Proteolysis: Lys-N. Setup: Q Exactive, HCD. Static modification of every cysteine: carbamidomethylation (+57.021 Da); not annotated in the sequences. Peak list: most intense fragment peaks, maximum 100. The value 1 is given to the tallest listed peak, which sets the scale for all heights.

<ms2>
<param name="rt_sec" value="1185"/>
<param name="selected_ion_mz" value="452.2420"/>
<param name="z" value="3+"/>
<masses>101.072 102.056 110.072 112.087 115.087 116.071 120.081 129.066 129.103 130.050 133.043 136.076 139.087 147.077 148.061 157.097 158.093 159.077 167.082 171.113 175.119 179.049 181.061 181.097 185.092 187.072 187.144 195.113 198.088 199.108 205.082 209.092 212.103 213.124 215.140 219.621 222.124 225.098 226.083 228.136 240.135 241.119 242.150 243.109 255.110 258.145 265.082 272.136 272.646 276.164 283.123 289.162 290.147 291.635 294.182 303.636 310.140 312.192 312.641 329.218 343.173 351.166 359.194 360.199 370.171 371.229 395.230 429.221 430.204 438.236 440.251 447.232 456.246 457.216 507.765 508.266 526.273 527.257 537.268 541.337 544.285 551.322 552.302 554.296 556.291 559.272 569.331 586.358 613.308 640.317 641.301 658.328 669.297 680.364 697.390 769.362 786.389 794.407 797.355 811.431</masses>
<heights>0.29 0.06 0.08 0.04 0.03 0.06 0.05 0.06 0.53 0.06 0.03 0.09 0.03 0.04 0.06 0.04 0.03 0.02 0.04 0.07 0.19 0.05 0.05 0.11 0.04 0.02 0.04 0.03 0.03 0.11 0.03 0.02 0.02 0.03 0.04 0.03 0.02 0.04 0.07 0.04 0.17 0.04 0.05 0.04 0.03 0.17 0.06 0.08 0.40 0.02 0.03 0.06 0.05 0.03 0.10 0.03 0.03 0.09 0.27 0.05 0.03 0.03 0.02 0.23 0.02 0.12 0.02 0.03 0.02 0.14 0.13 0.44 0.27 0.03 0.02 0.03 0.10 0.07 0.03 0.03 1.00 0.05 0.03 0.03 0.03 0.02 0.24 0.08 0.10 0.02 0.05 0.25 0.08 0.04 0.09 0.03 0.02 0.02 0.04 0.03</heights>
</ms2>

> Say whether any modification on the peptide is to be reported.
None.

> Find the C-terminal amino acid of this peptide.
R = arginine.

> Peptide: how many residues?
Length: 12 residues.

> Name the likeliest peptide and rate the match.
1) KEPTLQNPSANR | 99%

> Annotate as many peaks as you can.
544.29 -> y(5), 447.23 -> y(4), 272.65 -> y(5)²⁺, 101.07 -> imm Q, 456.25 -> b(4), 658.33 -> y(6), 569.33 -> b(5), 360.20 -> y(3), 175.12 -> y(1), 240.14 -> b(2)-H2O, 258.15 -> b(2), 438.24 -> b(4)-H2O, 440.25 -> int PTLQ, 199.11 -> int PT, 181.10 -> int PT-H2O, 294.18 -> int PTL-H2O, 526.27 -> y(5)-H2O, 697.39 -> b(6), 312.19 -> int PTL, 272.14 -> y(2)-NH3, 171.11 -> int PT-CO, 527.26 -> y(5)-NH3, 102.06 -> imm E, 289.16 -> y(2), 641.30 -> y(6)-NH3, 551.32 -> b(5)-H2O, 242.15 -> int LQ, 185.09 -> int PS, 157.10 -> int PS-CO, 187.14 -> int TL-CO, 680.36 -> b(6)-NH3, 243.11 -> int QN, 112.09 -> imm R-NH3, 241.12 -> b(2)-NH3, 167.08 -> int PS-H2O, 215.14 -> int TL, 552.30 -> b(5)-NH3, 554.30 -> int PTLQN, 158.09 -> y(1)-NH3, 811.43 -> b(7), 343.17 -> y(3)-NH3, 429.22 -> y(4)-H2O, 769.36 -> y(7)-NH3, 541.34 -> a(5), 219.62 -> b(4)-H2O²⁺, 276.16 -> b(5)-H2O²⁺, 640.32 -> y(6)-H2O, 212.10 -> int NP, 794.41 -> b(7)-NH3, 370.17 -> int NPSA, 786.39 -> y(7), 430.20 -> y(4)-NH3, 159.08 -> int SA